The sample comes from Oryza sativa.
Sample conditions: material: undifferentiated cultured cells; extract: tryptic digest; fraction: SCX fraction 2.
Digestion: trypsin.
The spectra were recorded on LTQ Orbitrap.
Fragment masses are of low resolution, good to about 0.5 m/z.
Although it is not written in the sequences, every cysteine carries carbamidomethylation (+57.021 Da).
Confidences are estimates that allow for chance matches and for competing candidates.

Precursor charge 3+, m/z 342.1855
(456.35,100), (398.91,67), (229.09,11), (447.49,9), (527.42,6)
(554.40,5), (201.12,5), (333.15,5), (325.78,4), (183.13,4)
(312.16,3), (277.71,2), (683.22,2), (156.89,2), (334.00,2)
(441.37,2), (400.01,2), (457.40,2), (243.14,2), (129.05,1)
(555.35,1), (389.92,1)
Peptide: IDLELEHR
Conf.: almost certain
Order not fixed by the main ion series: L5-E6, H7-R8
Peaks accounted for: 201.12 -> a2, 229.09 -> b2, 277.71 -> y4++, 312.16 -> y2, 333.15 -> y5-H2O++, 398.91 -> y6++, 447.49 -> y7-H2O++, 456.35 -> y7++, 554.40 -> y4, 555.35 -> y4 iso1, 683.22 -> y5